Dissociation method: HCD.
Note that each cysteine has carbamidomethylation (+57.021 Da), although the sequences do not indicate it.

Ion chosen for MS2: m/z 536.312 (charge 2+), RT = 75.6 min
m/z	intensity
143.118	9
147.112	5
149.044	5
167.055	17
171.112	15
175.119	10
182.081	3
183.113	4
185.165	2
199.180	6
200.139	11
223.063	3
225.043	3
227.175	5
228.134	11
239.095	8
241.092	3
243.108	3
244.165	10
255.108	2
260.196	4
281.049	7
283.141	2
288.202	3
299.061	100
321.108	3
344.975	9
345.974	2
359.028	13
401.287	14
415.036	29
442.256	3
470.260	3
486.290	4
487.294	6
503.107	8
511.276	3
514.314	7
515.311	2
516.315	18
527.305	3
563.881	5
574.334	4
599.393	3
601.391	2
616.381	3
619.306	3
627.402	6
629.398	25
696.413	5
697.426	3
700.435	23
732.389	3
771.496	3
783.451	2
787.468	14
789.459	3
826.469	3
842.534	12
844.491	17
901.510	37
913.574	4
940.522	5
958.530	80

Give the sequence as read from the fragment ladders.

The neutral mass is 1070.609 Da for the 2+ precursor at m/z 536.312.

Reading the y ions from the C-terminus, with water plus a proton (19.018) as the start:
y1 175.119: +156.101 = R
y2 288.202: +113.083 = L/I
y3 401.287: +113.085 = L/I
y4 516.315: +115.028 = D
y5 629.398: +113.083 = L/I
y6 700.435: +71.037 = A
y7 787.468: +87.033 = S
y8 844.491: +57.023 = G
y9 901.510: +57.019 = G
y10 958.530: +57.020 = G
From the last y ion up to MH+: 113.09 = L/I

The b series goes from the N-terminus, and its starting value is a proton (1.007):
b2 171.112: +170.105 = maybe A + V, or G + L/I; order not shown
b3 228.134: +57.022 = G

Calculated mass 1070.608 Da; matched peptide LGGGSALDLLR. The masses do not tell L from I, so that choice is not read from the ladders.

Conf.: confident
Fragment annotation:
y1	175.12
y2	288.20
y3	401.29
y4	516.32
y5	629.40
y6	700.44
y7	787.47
y8	844.49
y9	901.51
y10	958.53
b2	171.11
b3	228.13
y8-H2O	826.47
y9-H2O++	442.26
y10-H2O	940.52
a2	143.12
a3	200.14
prec-H2O++	527.31
int(LL-CO)	199.18
int(LL)	227.18